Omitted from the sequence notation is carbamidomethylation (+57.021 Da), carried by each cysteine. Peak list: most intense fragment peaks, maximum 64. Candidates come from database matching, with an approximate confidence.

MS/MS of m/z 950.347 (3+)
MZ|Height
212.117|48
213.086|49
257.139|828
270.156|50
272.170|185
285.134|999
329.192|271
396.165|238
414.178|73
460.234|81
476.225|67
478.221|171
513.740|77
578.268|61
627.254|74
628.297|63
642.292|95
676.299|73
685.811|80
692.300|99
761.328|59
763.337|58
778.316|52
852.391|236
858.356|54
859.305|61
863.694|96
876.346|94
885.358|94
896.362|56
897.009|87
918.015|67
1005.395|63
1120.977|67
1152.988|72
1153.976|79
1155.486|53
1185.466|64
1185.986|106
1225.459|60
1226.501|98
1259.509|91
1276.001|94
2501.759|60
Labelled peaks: 272.170 (y2), 329.192 (y3), 476.225 (y4), 692.300 (y6), 859.305 (y7), 285.134 (b2), 414.178 (b3), 627.254 (b11(2+)), 628.297 (y6-CH4SO), 761.328 (y7-H3PO4), 876.346 (y8-H3PO4), 1005.395 (y9-H3PO4), 396.165 (b3-H2O), 478.221 (b9-H3PO4(2+)), 513.740 (b10-H3PO4(2+)), 578.268 (b11-H3PO4(2+)), 642.292 (b13-H3PO4(2+)), 685.811 (b14-H3PO4(2+)), 257.139 (a2)
Putative peptide: HFES[Phospho]TGRASAEGASMM[Oxidation]EDS[Phospho]SEM[Oxidation]GPR 0.35; alternatively HFESTGRAS[Phospho]AEGASM[Oxidation]MEDS[Phospho]SEM[Oxidation]GPR 0.25; alternatively HFES[Phospho]TGRASAEGASM[Oxidation]MEDS[Phospho]SEM[Oxidation]GPR 0.25; alternatively HFEST[Phospho]GRASAEGASM[Oxidation]MEDS[Phospho]SEM[Oxidation]GPR 0.05
Measured neutral mass: 2848.019 Da

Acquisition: The sample analysed here came from Xenopus tropicalis. Sample details: material: whole embryo lysate, soluble fraction; genotype: mink1 crispant; treatment: Cas9 with mink1 sgRNA injection; time: stage 11.5. Instrument for these spectra: LTQ Orbitrap Elite.